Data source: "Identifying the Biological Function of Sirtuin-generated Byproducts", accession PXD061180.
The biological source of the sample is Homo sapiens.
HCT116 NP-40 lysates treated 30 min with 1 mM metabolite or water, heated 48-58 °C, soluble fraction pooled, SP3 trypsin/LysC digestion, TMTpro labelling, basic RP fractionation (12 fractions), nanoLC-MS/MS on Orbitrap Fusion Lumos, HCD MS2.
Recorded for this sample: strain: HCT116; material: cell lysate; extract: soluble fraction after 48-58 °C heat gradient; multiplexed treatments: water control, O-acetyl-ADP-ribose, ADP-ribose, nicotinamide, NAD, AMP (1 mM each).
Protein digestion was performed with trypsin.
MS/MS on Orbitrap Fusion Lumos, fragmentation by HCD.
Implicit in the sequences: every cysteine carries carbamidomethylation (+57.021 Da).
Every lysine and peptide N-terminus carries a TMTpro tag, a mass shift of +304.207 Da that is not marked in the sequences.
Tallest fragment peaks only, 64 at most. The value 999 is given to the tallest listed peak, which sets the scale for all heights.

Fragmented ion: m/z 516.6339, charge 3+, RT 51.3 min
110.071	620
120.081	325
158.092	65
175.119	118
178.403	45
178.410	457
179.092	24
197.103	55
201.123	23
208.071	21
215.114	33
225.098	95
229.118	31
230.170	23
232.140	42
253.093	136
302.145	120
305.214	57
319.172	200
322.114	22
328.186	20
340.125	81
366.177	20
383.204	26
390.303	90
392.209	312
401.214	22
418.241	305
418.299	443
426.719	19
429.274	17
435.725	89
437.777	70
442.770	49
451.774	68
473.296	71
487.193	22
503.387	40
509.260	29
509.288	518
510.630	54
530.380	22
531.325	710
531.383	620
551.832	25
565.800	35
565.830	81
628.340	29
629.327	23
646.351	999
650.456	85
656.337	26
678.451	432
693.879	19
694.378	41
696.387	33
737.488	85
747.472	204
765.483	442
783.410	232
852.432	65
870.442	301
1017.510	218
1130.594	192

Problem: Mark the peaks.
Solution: y1 175.119; y2 232.140; y3 319.172; y4 418.241; y5 531.325; y6 646.351; y7 783.410; y7²⁺ 392.209; y8 870.442; y8²⁺ 435.725; y9 1017.510; y9²⁺ 509.260; y10 1130.594; y10²⁺ 565.800; b1 418.299; b2 531.383; b3 678.451; b4 765.483; b5²⁺ 451.774; b6²⁺ 509.288; b7²⁺ 565.830; y1-NH3 158.092; y2-NH3 215.114; y3-NH3 302.145; y4-NH3 401.214; y6-H2O 628.340; y6-NH3 629.327; y7-H2O²⁺ 383.204; y8-H2O 852.432; y8-H2O²⁺ 426.719; b4-H2O 747.472; b5-H2O²⁺ 442.770; a1 390.303; a2 503.387; a3 650.456; a4 737.488; precursor-H2O³⁺ 510.630; internal-SH-CO 197.103; internal-DL-CO 201.123; internal-SH 225.098; internal-DL 229.118; internal-HD 253.093; internal-SHD-H2O 322.114; internal-DLV 328.186; internal-SHD 340.125; internal-HDL 366.177; internal-FSHD 487.193; H immonium 110.071; F immonium 120.081; intact tag 305.214

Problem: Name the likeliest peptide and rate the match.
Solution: LLFSHDLVSGR (confidence 99%)

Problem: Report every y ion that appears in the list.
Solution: y1, y2, y3, y4, y5, y6, y7, y8, y9 and y10.

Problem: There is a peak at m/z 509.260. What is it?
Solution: The peak at m/z 509.260 comes from y9²⁺, that is, the last 9 residues (FSHDLVSGR), charge 2+.